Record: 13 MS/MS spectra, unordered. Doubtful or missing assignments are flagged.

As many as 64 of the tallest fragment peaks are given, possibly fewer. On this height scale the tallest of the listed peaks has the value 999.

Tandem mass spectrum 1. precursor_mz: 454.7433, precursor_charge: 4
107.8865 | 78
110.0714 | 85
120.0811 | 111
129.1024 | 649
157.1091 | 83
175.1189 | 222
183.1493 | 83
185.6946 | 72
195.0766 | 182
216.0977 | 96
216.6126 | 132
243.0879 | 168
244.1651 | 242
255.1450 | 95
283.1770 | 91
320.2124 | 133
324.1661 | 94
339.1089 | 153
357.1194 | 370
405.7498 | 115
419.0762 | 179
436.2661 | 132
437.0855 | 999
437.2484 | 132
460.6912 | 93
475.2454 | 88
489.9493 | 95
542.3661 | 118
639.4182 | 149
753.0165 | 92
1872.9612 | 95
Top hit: no confident match

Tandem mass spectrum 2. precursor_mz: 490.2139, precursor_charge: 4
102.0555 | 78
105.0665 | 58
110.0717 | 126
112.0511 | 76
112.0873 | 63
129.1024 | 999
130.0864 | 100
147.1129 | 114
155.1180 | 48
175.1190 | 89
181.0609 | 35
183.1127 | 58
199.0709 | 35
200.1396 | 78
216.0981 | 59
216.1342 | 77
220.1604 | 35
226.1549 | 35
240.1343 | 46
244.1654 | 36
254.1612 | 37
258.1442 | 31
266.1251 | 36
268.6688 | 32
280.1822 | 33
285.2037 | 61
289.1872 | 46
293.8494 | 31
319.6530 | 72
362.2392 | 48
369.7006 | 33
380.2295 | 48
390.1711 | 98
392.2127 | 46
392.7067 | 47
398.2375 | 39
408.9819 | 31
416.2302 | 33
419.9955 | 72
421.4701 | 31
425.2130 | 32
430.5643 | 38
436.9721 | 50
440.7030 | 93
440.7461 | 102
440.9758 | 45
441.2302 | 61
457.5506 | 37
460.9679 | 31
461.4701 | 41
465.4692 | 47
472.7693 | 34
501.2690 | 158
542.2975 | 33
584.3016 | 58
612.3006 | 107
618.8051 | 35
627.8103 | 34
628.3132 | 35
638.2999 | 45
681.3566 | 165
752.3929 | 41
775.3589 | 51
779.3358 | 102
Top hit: no peptide assigned

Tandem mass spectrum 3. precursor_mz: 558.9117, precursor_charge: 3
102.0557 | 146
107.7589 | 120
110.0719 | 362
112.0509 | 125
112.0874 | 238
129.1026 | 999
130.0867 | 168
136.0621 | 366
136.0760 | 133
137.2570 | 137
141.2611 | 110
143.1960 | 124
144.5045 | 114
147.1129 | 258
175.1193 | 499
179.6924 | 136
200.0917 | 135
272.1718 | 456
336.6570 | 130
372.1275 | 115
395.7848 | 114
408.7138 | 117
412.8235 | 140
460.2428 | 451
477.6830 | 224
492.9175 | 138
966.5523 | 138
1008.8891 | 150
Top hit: unidentified

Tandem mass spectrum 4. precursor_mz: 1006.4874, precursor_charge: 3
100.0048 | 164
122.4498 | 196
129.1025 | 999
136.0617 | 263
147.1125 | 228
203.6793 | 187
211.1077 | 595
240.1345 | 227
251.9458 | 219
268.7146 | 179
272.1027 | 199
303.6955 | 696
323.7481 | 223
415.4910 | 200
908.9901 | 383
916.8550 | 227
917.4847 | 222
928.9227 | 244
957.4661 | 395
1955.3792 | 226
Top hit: no confident match

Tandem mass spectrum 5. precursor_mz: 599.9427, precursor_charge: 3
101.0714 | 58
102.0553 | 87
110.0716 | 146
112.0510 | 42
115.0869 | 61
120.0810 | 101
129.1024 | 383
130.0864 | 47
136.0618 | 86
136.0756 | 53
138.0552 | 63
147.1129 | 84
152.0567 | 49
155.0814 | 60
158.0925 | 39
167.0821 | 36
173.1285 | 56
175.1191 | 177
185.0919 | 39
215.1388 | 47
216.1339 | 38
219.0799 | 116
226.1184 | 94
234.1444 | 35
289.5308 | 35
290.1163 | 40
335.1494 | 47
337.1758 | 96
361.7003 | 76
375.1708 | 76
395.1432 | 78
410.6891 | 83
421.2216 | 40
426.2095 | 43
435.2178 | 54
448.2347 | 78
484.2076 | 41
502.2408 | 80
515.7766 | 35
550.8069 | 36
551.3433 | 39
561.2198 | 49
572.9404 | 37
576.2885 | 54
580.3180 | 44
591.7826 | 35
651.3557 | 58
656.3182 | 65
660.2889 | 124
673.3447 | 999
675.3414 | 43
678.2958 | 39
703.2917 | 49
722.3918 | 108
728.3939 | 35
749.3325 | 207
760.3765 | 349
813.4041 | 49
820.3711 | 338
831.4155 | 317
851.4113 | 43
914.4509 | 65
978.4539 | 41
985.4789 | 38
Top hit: not identified

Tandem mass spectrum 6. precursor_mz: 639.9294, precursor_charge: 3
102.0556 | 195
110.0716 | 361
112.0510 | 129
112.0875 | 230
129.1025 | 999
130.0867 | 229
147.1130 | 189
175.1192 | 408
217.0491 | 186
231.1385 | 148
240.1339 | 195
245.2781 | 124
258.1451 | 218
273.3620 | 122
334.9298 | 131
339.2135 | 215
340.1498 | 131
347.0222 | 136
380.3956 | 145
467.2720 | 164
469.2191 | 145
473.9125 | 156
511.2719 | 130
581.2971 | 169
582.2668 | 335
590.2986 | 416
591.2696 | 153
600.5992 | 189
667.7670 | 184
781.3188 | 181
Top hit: unknown

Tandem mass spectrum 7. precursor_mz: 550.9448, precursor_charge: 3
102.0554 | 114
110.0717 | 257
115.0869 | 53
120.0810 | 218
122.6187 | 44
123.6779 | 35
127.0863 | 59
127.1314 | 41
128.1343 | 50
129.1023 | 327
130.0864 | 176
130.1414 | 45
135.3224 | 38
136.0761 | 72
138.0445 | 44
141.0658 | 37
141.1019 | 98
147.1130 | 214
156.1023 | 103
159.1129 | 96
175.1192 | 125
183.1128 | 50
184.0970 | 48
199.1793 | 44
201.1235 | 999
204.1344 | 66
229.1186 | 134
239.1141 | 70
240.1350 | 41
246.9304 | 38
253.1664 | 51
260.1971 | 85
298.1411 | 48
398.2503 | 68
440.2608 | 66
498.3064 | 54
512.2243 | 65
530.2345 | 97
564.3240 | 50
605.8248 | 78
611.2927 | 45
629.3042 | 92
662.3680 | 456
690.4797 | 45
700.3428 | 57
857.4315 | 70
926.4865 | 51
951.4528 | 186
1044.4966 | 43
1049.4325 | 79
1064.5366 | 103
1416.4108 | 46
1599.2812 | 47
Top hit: no peptide assigned

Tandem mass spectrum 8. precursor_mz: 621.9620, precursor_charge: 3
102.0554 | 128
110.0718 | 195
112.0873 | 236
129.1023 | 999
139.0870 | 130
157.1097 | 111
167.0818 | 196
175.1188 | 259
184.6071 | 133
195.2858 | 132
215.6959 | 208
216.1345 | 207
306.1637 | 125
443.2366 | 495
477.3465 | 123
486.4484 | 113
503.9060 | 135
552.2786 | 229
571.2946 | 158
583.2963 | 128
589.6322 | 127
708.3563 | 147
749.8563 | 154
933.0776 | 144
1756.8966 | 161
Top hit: not identified

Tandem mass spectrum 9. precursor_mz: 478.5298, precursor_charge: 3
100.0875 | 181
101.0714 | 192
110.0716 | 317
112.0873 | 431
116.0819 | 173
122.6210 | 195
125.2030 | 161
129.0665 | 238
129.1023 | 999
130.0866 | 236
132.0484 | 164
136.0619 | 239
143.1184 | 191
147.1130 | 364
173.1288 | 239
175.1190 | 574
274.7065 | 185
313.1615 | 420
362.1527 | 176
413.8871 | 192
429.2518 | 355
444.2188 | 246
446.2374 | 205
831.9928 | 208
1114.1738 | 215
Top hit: unassigned

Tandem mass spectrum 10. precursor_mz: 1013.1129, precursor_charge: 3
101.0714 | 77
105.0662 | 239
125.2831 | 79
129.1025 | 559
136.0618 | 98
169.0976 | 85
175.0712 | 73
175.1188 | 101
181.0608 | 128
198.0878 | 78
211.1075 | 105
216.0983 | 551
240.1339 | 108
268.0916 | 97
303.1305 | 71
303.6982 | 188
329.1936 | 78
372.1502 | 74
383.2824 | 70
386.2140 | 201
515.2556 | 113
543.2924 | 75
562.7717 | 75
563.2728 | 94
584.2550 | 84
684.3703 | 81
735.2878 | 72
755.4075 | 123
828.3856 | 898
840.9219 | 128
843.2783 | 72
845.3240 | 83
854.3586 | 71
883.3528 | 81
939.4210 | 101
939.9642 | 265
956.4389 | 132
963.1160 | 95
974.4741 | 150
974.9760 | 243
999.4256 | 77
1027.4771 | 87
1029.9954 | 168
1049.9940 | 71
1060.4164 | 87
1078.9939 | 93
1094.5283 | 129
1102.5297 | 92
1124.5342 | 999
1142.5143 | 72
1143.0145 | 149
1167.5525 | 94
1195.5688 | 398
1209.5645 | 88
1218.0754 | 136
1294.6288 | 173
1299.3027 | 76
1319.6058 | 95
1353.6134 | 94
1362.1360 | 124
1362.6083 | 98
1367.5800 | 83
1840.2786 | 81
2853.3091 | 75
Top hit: unidentified

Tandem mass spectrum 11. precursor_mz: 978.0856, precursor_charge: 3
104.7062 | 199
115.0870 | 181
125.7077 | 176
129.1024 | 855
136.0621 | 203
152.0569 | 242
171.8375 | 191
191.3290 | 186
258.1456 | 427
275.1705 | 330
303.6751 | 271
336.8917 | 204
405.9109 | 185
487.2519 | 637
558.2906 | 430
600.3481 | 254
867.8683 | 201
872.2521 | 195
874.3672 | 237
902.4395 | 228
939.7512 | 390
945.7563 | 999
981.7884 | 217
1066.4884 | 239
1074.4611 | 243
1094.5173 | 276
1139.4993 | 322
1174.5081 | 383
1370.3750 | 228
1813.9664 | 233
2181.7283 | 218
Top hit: no peptide assigned

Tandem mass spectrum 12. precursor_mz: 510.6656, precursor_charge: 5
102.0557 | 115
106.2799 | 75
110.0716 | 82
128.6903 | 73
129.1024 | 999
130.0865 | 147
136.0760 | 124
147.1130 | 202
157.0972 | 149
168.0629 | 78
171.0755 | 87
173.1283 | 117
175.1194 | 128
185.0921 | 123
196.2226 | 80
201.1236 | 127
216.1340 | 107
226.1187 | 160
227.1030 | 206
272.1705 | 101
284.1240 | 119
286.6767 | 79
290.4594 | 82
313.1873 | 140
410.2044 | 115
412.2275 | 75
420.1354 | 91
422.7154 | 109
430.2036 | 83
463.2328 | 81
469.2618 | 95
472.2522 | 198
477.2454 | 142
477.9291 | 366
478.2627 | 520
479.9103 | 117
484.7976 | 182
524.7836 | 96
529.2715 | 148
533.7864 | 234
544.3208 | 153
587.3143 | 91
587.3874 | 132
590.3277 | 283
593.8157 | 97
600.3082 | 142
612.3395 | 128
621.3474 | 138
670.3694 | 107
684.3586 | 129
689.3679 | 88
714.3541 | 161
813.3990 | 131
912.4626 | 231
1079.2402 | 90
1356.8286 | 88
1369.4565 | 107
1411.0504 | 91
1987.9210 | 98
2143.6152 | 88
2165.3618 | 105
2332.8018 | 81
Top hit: not identified

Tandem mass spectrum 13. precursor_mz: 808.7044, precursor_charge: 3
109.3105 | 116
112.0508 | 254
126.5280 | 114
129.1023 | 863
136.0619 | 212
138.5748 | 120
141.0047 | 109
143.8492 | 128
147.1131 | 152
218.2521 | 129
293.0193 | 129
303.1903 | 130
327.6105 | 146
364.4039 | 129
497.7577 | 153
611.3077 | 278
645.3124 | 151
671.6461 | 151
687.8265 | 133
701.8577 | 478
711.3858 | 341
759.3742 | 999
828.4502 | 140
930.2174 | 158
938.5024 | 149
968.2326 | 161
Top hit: no reliable match

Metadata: The sample was sourced from Homo sapiens. Mass spectrometer used: Q Exactive HF.